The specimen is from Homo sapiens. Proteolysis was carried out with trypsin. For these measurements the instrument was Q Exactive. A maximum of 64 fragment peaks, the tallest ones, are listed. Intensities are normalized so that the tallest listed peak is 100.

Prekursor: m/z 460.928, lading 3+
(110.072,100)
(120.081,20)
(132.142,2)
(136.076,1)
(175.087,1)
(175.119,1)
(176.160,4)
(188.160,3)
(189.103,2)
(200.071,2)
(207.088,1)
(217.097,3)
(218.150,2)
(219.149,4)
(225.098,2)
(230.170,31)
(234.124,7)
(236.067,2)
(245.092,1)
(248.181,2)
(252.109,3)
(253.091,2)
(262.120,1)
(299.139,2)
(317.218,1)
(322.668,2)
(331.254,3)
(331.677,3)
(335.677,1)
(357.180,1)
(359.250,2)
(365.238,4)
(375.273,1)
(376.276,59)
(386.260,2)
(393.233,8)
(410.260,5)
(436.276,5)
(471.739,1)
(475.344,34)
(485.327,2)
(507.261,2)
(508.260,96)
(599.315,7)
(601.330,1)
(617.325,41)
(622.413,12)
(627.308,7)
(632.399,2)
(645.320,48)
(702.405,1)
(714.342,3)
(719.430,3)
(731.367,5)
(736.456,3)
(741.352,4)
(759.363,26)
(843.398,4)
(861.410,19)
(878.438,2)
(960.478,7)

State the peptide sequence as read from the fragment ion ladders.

A neutral mass of 1379.762 Da follows from the precursor at m/z 460.928 with charge 3+.

Reading the y ions from the C-terminus, with water plus a proton (19.018) as the start:
y1 376.276: +357.258 = K(+229.16)
y2 475.344: +99.068 = V
y3 622.413: +147.069 = F
y4 736.456: +114.043 = N
From the last y ion to the whole peptide (MH+): 644.31 = a gap that this step does not resolve

The b ladder begins at 1.007 (a proton) and is read from the N-terminus:
b1 393.233: +392.226 = Y with the terminal +229.16
b2 508.260: +115.027 = D
b3 645.320: +137.060 = H
b4 759.363: +114.043 = N
Final b -> MH+ less water: 603.40 = a gap that this step does not resolve

matched_peptide = [TMT6plex]-YDHNFVK[TMT6plex]; calculated_mass = 1379.760 Da.

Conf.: very high
Matched peaks:
imm. H 110.072
b2 508.260
y1 376.276
b3 645.320
a3 617.325
y2 475.344
tag ion 230.170
b4 759.363
imm. F 120.081
y3 622.413
b1 393.233
b3-H2O 627.308
internal NF-CO 234.124
a4 731.367
b4-H2O 741.352
a1 365.238
y4 736.456
y4-NH3 719.430
internal HN 252.109
y1-NH3 359.250
internal DH-CO 225.098
internal DH 253.091
internal NF 262.120
imm. Y 136.076